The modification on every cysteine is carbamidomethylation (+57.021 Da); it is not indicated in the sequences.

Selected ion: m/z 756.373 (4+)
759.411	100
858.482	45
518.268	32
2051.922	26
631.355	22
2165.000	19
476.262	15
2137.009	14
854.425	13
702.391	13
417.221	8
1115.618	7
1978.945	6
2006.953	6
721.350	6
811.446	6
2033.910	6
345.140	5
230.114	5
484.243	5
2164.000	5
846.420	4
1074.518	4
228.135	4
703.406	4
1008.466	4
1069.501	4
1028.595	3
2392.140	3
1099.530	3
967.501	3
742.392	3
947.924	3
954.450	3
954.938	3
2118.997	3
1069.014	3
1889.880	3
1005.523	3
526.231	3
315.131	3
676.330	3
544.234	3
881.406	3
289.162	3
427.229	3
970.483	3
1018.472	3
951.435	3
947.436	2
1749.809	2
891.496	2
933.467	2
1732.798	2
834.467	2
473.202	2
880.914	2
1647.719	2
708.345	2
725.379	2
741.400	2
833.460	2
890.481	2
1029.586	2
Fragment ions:
289.162 y2 +NR
417.221 y3 +Q
518.268 y4 +T
631.355 y5 +L
702.391 y6 +A
759.411 y7 +G
858.482 y8 +V
1028.595 y10 +GI
1115.618 y11 +S
230.114 b3 +SAA
345.140 b4 +D
473.202 b5 +Q
544.234 b6 +A
951.435 b10
1008.466 b11 +G
1647.719 b17
880.914 b18++ +L
954.450 b19++ +F
2051.922 b21 +SG
2165.000 b22 +I
2392.140 b25 +VGA
741.400 y7-H2O
742.392 y7-NH3
526.231 b6-H2O
1889.880 b19-H2O
2033.910 b21-H2O
2137.009 a22
228.135 internal VGA
315.131 internal ADQ
Possible peptides:
1. SAADQAAQHAGSHGDKDLFSGIVGALTQNR (prob. 0.99)
Molecular formula: C126H200N42O45
Matched intensity: 72%
Bond coverage: 18 of 29
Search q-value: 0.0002
Measured neutral mass: 3021.463 Da

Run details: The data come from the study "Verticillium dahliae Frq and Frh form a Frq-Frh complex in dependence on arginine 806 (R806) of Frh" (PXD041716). Taxonomy: Verticillium dahliae JR2. Digestion protease: trypsin. Note that the instrument was Q Exactive HF. Fragment peaks have been charge-reduced to 1+ wherever their charge could be determined.